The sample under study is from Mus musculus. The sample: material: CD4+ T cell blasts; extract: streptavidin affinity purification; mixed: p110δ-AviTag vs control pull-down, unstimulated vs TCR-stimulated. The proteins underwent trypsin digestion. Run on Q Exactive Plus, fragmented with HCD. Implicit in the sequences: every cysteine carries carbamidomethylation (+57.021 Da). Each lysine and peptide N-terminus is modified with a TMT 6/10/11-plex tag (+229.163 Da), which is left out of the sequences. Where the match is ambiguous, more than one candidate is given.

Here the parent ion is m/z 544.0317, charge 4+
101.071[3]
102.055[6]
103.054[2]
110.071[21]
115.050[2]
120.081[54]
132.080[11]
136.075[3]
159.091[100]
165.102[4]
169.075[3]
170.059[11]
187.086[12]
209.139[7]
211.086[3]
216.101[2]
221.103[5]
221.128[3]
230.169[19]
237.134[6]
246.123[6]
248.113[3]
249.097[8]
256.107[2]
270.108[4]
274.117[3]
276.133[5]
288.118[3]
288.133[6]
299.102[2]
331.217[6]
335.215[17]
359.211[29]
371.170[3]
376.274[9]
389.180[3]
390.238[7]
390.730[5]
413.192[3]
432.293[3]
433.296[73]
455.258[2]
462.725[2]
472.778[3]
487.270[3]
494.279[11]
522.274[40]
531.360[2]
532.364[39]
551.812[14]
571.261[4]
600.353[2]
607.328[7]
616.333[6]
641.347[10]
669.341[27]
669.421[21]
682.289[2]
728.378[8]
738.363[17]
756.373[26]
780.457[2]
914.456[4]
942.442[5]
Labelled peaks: 376.274 y1+, 433.296 y2+, 532.364 y3+, 669.421 y4+, 335.215 y4++, 472.778 y6++, 551.812 y8++, 616.333 y9++, 359.211 b1+, 522.274 b2+, 669.341 b3+, 756.373 b4+, 780.457 y5-NH3+, 390.730 y5-NH3++, 607.328 y9-H2O++, 738.363 b4-H2O+, 331.217 a1+, 494.279 a2+, 641.347 a3+, 728.378 a4+, 209.139 internal HV-CO, 237.134 internal HV, 246.123 internal SW-CO, 256.107 internal SW-H2O, 270.108 internal EGT-H2O, 274.117 internal SW, 276.133 internal FQ, 288.118 internal EGT, 413.192 internal FQH, 101.071 Q immonium, 102.055 E immonium, 110.071 H immonium, 120.081 F immonium, 136.075 Y immonium, 159.091 W immonium, 230.169 tag ion
Candidates:
  EYFSWEGTFQHVGK | near certain, 99%
Elemental formula: C97[13C]8H147N21[15N]2O27
Monoisotopic mass: 2172.1046 Da
Precursor error: -3.2 ppm
From protein: Elongation factor 1-gamma (Eef1g, Q9D8N0)
Residues the ladder does not order: G7-T8, F9-Q10